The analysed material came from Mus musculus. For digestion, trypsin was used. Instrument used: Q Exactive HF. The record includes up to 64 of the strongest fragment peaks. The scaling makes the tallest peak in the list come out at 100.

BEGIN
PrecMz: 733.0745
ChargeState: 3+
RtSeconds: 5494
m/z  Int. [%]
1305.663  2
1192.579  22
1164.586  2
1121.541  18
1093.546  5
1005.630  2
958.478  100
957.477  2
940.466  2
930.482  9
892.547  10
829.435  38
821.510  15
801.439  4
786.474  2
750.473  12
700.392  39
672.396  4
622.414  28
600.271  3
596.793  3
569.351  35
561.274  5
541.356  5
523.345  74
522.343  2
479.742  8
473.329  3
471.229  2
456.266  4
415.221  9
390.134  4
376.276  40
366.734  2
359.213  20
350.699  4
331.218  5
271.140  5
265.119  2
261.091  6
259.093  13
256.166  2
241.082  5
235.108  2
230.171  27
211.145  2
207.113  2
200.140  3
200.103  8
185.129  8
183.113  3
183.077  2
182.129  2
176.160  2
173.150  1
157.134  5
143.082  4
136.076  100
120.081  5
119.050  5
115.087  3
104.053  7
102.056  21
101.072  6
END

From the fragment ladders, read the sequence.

The precursor sits at m/z 733.0745 with charge 3+, so the neutral mass is 2196.202 Da.

y ions: C-terminus first, starting mass water plus a proton (19.018):
y1 376.276: +357.258 = K(+229.16)
y2 523.345: +147.069 = F
y3 622.414: +99.069 = V
y4 750.473: +128.059 = Q
y5 821.510: +71.037 = A
y6 892.547: +71.037 = A
y7 1005.630: +113.083 = L/I
From the final y ion to the whole peptide (MH+): 1191.58 = an unassigned stretch

The b-ion series, read from the N-terminus, with a start of 1.007 (one proton):
b1 359.213: +358.206 = E with the terminal +229.16
b2 456.266: +97.053 = P
b3 569.351: +113.085 = L/I
b4 700.392: +131.041 = M
b5 829.435: +129.043 = E
b6 958.478: +129.043 = E
b7 1121.541: +163.063 = Y
b8 1192.579: +71.038 = A
b9 1305.663: +113.084 = L/I

Result: [+229.1629]-EPLMEEYAIAAQVFK[+229.1629], 2196.191 Da (calculated). The mass differences alone cannot distinguish L from I.

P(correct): 99%
Ions assigned: {"376.276": "y1", "523.345": "y2", "622.414": "y3", "750.473": "y4", "821.510": "y5", "892.547": "y6", "1005.630": "y7", "359.213": "b1", "456.266": "b2", "569.351": "b3", "700.392": "b4", "829.435": "b5", "958.478": "b6", "1121.541": "b7", "1192.579": "b8", "1305.663": "b9", "940.466": "b6-H2O", "331.218": "a1", "541.356": "a3", "672.396": "a4", "801.439": "a5", "930.482": "a6", "1093.546": "a7", "1164.586": "a8", "115.087": "int. AA-CO", "143.082": "int. AA", "157.134": "int. AI-CO", "185.129": "int. AI", "200.103": "int. AQ", "207.113": "int. YA-CO", "211.145": "int. PL", "235.108": "int. YA", "241.082": "int. EE-H2O", "256.166": "int. AIA", "259.093": "int. EE", "261.091": "int. ME", "271.140": "int. AAQ", "390.134": "int. MEE", "471.229": "int. PLME", "600.271": "int. PLMEE", "101.072": "immonium Q", "102.056": "immonium E", "104.053": "immonium M", "120.081": "immonium F", "136.076": "immonium Y", "230.171": "cleaved tag"}